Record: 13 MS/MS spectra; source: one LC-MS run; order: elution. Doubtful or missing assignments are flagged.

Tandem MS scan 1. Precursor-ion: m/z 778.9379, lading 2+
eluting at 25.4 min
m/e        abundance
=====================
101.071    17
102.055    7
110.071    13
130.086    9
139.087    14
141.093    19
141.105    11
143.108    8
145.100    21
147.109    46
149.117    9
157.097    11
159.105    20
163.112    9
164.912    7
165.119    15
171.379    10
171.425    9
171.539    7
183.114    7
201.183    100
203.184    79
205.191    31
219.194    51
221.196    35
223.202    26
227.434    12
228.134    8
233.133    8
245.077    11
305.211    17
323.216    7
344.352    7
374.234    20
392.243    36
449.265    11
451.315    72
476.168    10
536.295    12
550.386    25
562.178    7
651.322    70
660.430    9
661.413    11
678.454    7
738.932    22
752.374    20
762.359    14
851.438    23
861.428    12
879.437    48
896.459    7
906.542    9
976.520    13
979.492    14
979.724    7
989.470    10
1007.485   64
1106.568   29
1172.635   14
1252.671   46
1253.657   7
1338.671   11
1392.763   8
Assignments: y(1) 451.32; y(2) 550.39; y(3) 678.45; y(5) 906.54; b(1) 392.24; b(2) 449.27; b(3) 536.30; b(4) 651.32; b(6) 879.44; b(7) 1007.49; b(8) 1106.57; y(3)-H2O 660.43; y(3)-NH3 661.41; b(5)-H2O 762.36; b(6)-H2O 861.43; b(7)-H2O 989.47; a(6) 851.44; a(7) 979.49; immonium Q 101.07; immonium E 102.06; intact tag 305.21
Top hit: [iTRAQ8plex]-SGSDEVQVK[iTRAQ8plex]
Certainty: 99%
Mass error: -3.5 ppm
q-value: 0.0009

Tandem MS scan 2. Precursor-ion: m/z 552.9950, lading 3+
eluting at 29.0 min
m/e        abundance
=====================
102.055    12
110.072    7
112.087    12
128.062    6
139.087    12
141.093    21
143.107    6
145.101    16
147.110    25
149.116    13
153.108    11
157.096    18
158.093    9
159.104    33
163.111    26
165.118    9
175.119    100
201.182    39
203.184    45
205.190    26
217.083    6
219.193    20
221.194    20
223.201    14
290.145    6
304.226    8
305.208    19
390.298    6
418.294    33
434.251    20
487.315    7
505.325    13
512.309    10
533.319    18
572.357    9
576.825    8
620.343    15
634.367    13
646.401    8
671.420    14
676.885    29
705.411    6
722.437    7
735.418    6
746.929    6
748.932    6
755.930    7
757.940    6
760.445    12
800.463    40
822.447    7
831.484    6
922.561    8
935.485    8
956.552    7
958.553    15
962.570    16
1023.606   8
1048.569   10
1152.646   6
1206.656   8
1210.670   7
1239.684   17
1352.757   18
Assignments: y(1) 175.12; y(2) 290.15; y(3) 722.44; y(5) 922.56; y(6) 1023.61; y(6)²⁺ 512.31; y(7) 1152.65; y(7)²⁺ 576.83; y(8) 1239.68; y(8)²⁺ 620.34; b(1) 418.29; b(2) 505.33; b(3) 634.37; b(4) 735.42; b(5) 822.45; y(1)-NH3 158.09; y(3)-NH3 705.41; b(2)-H2O 487.32; a(1) 390.30; immonium E 102.06; immonium R-NH3 112.09
Top hit: [iTRAQ8plex]-LSETSIK[iTRAQ8plex]DR
Certainty: 99%
Mass error: -2.2 ppm
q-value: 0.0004

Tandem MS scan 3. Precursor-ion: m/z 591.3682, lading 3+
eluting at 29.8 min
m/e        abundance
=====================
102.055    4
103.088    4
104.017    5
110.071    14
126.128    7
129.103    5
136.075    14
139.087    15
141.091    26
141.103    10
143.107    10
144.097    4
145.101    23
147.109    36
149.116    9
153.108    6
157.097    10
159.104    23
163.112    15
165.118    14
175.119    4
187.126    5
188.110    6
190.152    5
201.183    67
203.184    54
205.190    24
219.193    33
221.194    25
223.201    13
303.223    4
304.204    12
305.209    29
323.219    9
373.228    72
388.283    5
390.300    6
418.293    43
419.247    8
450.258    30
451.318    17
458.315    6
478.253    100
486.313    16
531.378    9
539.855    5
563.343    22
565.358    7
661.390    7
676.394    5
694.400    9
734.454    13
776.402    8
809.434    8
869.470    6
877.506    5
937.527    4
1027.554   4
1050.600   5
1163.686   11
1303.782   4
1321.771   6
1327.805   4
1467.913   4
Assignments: y(1) 451.32; y(3) 565.36; y(4) 694.40; y(5) 809.43; b(1) 418.29; b(2) 531.38; b(4)²⁺ 539.86; b(7) 1321.77; b(7)²⁺ 661.39; y(4)-H2O 676.39; b(7)-H2O 1303.78; a(1) 390.30; immonium E 102.06; intact tag 305.21
Top hit: [iTRAQ8plex]-ILK[iTRAQ8plex]DEGGK[iTRAQ8plex]
Certainty: 90%
Mass error: -8.1 ppm
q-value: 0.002

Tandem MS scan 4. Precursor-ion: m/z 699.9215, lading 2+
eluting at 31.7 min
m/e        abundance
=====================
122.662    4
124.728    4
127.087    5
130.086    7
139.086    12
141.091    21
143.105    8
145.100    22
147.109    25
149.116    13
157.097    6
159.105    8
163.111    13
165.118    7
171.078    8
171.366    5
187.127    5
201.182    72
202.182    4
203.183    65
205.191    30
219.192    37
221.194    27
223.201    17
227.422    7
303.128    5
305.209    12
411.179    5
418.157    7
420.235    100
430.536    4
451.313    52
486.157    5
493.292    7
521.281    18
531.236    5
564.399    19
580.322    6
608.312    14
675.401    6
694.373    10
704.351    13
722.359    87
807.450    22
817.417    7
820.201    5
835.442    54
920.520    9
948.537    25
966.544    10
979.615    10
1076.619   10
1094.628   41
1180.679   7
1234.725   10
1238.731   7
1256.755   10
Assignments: y(1) 451.31; y(2) 564.40; y(6) 979.62; b(1) 420.24; b(2) 521.28; b(3) 608.31; b(4) 722.36; b(5) 835.44; b(6) 948.54; b(4)-H2O 704.35; b(5)-H2O 817.42; a(2) 493.29; a(3) 580.32; a(5) 807.45; int(TSN) 303.13; intact tag 305.21
Top hit: [iTRAQ8plex]-DTSNLLK[iTRAQ8plex]
Certainty: 95%
Mass error: -3.9 ppm
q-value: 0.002

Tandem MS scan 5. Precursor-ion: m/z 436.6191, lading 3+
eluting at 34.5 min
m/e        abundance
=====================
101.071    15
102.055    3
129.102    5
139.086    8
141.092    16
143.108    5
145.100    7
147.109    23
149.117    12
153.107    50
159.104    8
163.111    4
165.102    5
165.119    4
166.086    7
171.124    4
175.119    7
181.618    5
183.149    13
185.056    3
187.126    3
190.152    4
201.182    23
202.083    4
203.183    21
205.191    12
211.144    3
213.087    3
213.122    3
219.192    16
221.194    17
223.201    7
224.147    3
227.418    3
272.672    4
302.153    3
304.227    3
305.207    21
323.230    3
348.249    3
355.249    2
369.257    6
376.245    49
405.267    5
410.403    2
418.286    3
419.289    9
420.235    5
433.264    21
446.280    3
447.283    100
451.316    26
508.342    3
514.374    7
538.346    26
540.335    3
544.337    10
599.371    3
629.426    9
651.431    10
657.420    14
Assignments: y(1) 451.32; y(2) 538.35; y(3) 651.43; b(1) 376.25; b(2) 447.28; b(3) 544.34; b(4) 657.42; a(1) 348.25; a(2) 419.29; a(4) 629.43
Top hit: [iTRAQ8plex]-AAPILSK[iTRAQ8plex]
Certainty: 95%
Mass error: -6.1 ppm
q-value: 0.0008

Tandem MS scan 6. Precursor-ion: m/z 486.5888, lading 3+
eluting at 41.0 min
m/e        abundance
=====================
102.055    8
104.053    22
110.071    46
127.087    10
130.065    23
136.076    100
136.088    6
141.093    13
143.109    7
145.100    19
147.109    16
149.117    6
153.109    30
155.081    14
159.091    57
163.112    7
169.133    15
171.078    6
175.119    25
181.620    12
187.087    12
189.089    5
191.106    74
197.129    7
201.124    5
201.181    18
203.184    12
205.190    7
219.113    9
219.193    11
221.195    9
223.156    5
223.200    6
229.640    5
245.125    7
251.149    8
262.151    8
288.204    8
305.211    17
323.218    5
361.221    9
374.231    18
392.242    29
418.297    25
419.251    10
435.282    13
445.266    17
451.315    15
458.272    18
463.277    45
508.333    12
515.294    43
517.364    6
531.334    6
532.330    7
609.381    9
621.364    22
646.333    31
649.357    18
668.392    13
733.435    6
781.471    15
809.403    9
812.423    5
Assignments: y(1) 175.12; y(2) 262.15; y(3) 361.22; y(4) 458.27; y(4)²⁺ 229.64; y(5) 515.29; y(6) 646.33; y(7) 809.40; b(1) 392.24; b(2) 463.28; b(3) 649.36; b(4) 812.42; y(2)-NH3 245.13; b(2)-H2O 445.27; a(2) 435.28; a(3) 621.36; int(GP-CO) 127.09; int(GP) 155.08; int(PV-CO) 169.13; int(PV) 197.13; immonium M 104.05; immonium Y 136.08; immonium W 159.09; intact tag 305.21
Top hit: [iTRAQ8plex]-SAWYMGPVSR
Certainty: 99%
Mass error: +0.4 ppm
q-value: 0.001

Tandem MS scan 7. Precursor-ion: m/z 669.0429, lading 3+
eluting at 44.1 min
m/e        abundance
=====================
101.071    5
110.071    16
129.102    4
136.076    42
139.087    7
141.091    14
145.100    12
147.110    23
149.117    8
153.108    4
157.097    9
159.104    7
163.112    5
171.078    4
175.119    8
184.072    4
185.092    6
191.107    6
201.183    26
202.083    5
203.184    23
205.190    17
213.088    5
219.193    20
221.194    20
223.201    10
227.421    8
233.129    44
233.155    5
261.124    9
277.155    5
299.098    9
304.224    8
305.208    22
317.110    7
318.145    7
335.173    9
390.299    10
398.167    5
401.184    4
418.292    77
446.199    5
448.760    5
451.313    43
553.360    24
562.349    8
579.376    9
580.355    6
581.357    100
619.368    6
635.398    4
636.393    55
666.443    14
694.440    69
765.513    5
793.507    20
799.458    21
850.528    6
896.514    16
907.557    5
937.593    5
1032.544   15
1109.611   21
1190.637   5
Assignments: y(1) 451.31; y(2) 579.38; y(3) 636.39; y(4) 799.46; y(5) 896.51; y(5)²⁺ 448.76; b(1) 418.29; b(2) 581.36; b(3) 694.44; b(4) 793.51; b(5) 850.53; b(6) 907.56; b(8) 1109.61; y(2)-NH3 562.35; y(3)-NH3 619.37; a(1) 390.30; a(2) 553.36; a(3) 666.44; a(4) 765.51; int(VG-CO) 129.10; int(VG) 157.10; int(DP-CO) 185.09; int(DP) 213.09; int(PY-CO) 233.13; int(PY) 261.12; int(YI) 277.16; int(GGSD) 317.11; int(PYG) 318.15; int(PYGQ) 446.20; immonium Q 101.07; immonium Y 136.08
Top hit: [iTRAQ8plex]-LYIVGGSDPYGQK[iTRAQ8plex]
Certainty: 99%
Mass error: -3.6 ppm
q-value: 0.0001

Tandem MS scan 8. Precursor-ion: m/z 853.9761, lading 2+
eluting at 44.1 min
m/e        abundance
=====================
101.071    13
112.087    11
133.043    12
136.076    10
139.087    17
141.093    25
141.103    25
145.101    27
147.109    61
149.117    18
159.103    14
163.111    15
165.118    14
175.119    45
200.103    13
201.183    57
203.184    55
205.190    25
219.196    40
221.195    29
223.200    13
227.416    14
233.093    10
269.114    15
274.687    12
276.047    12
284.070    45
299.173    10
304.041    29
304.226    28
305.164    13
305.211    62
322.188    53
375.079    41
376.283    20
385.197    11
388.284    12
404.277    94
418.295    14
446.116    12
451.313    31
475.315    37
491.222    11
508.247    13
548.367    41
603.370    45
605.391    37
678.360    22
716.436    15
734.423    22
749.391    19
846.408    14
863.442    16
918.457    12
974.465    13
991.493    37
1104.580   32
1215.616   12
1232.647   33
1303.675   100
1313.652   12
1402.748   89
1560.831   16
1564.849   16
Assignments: y(1) 175.12; y(2) 322.19; y(4) 508.25; y(6) 678.36; y(7) 749.39; y(8) 863.44; y(9) 991.49; y(10) 1104.58; y(11) 1232.65; y(12) 1303.68; b(1) 404.28; b(2) 475.32; b(3) 603.37; y(2)-NH3 305.16; y(4)-NH3 491.22; y(8)-NH3 846.41; y(9)-NH3 974.47; y(11)-NH3 1215.62; a(1) 376.28; int(AGLG) 299.17; immonium Q 101.07; immonium R-NH3 112.09; intact tag 305.21
Top hit: [iTRAQ8plex]-VAQIQNAGLGEFR
Certainty: 99%
Mass error: -2.4 ppm
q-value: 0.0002

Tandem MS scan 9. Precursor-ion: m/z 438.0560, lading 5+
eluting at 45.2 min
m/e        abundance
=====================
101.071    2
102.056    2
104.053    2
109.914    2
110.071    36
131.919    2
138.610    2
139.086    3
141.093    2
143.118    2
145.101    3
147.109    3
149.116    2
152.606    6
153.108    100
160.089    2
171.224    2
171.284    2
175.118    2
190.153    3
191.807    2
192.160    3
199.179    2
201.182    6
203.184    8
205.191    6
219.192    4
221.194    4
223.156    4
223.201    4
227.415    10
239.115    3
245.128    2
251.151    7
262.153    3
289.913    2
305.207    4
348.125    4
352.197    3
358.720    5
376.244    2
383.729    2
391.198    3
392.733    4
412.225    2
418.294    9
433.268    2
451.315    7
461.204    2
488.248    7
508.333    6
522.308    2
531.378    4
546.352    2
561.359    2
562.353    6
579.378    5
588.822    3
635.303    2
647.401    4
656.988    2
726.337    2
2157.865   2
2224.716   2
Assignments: y(1) 451.32; y(2) 579.38; y(3)²⁺ 358.72; y(7)²⁺ 588.82; b(1) 376.24; b(2) 433.27; b(3) 546.35; b(4) 647.40; b(5)²⁺ 392.73; y(2)-NH3 562.35; b(5)-H2O²⁺ 383.73; int(LTH) 352.20; int(ITMD) 461.20; immonium Q 101.07; immonium M 104.05; immonium H 110.07
Top hit: [iTRAQ8plex]-AGLTHLITMDLHQK[iTRAQ8plex]
Certainty: 65%
Alternative assignments: [iTRAQ8plex]-AGLTHIITMDLHQK[iTRAQ8plex] (35%)
I/L variants: identical fragment masses.

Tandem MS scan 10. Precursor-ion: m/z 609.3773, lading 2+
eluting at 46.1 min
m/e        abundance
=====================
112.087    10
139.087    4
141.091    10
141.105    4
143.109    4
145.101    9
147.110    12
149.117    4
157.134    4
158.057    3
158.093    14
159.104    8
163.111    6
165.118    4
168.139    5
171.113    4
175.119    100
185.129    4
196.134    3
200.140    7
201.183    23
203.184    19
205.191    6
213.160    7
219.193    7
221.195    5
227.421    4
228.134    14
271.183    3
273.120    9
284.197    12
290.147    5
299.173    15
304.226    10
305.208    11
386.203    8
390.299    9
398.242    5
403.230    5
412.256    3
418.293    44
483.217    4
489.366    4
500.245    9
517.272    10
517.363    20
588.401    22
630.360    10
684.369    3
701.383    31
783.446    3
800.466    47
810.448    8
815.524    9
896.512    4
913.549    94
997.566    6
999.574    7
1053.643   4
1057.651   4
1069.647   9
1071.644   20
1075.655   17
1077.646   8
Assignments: y(1) 175.12; y(2) 290.15; y(3) 403.23; y(4) 517.27; y(5) 630.36; y(6) 701.38; y(7) 800.47; b(1) 418.29; b(2) 517.36; b(3) 588.40; b(5) 815.52; y(1)-NH3 158.09; y(2)-NH3 273.12; y(3)-NH3 386.20; y(4)-NH3 500.25; y(6)-NH3 684.37; y(7)-NH3 783.45; a(1) 390.30; a(2) 489.37; int(AL-CO) 157.13; int(VA) 171.11; int(AL) 185.13; int(LN-CO) 200.14; int(LN) 228.13; int(VAL) 284.20; int(ALN) 299.17; int(VALN) 398.24; int(ALNL) 412.26; immonium R-NH3 112.09
Top hit: [iTRAQ8plex]-LVALNLDR
Certainty: 99%
Mass error: -3.8 ppm
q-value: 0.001

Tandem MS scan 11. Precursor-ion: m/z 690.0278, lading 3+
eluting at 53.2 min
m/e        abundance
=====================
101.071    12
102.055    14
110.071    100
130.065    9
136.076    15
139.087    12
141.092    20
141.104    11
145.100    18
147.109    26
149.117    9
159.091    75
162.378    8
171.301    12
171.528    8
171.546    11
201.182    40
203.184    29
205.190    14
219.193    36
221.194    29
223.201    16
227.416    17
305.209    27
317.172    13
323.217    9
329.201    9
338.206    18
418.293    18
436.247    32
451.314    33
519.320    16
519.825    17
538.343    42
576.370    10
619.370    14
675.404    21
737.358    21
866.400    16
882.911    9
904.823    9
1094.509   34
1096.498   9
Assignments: y(1) 451.31; y(2) 538.34; y(3) 675.40; y(3)²⁺ 338.21; b(1) 436.25; b(3) 737.36; b(4) 866.40; b(6) 1094.51; y(3)-H2O²⁺ 329.20; immonium E 102.06; immonium H 110.07; immonium W 159.09; intact tag 305.21
Top hit: [iTRAQ8plex]-MWDELDLWHSK[iTRAQ8plex]
Certainty: 99%
Mass error: -4.5 ppm
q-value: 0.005

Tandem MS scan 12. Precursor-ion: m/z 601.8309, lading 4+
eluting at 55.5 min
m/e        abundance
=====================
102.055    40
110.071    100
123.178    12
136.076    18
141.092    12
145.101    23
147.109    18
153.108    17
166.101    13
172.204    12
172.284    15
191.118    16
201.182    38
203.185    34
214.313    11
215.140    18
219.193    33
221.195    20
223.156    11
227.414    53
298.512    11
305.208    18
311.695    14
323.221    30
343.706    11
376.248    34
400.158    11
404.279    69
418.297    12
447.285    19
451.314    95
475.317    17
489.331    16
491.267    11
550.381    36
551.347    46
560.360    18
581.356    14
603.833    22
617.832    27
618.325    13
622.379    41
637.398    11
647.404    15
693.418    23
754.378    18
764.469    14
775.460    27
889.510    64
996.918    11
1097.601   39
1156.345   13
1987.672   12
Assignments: y(1) 451.31; y(2) 550.38; b(1) 404.28; b(2) 551.35; b(3) 622.38; b(4) 693.42; b(5) 764.47; b(8) 1097.60; b(9)²⁺ 617.83; b(11)²⁺ 754.38; int(FDH) 400.16; immonium E 102.06; immonium H 110.07; intact tag 305.21
Top hit: [iTRAQ8plex]-VFAAAAFDHIC[Carbamidomethyl]AFEVK[iTRAQ8plex]
Certainty: 99%
Mass error: +3.1 ppm
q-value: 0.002

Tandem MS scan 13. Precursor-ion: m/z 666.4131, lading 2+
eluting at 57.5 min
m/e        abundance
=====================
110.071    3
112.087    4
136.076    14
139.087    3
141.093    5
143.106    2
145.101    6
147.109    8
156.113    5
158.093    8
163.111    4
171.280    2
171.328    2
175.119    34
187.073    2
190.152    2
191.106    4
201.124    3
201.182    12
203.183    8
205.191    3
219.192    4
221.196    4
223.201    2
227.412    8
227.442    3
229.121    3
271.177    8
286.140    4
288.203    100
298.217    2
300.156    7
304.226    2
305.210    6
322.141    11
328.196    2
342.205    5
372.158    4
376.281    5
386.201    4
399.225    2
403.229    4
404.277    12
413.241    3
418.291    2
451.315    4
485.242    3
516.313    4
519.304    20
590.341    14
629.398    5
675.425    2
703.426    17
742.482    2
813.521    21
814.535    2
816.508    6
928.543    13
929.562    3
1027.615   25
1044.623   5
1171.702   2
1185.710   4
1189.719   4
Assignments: y(1) 175.12; y(2) 288.20; y(3) 403.23; y(4) 516.31; y(5) 629.40; y(6) 742.48; y(7) 813.52; y(8) 928.54; b(1) 404.28; b(2) 519.30; b(3) 590.34; b(4) 703.43; b(5) 816.51; b(7) 1044.62; y(1)-NH3 158.09; y(2)-NH3 271.18; y(3)-NH3 386.20; a(1) 376.28; int(DA) 187.07; int(DAL) 300.16; int(LLD) 342.21; int(DALL) 413.24; immonium R-NH3 112.09; intact tag 305.21
Top hit: [iTRAQ8plex]-VDALLLDLR
Certainty: 99%
Mass error: -0.8 ppm
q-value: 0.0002

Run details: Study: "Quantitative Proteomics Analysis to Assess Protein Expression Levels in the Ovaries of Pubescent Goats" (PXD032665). This sample is of Capra hircus origin. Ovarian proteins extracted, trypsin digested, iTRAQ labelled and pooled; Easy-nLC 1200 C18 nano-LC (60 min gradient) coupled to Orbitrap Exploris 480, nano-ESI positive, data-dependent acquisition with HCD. Sample conditions: strain: Anhui white goat; material: ovary; itraq mix: prepubertal and pubertal ovaries. The protease used was trypsin.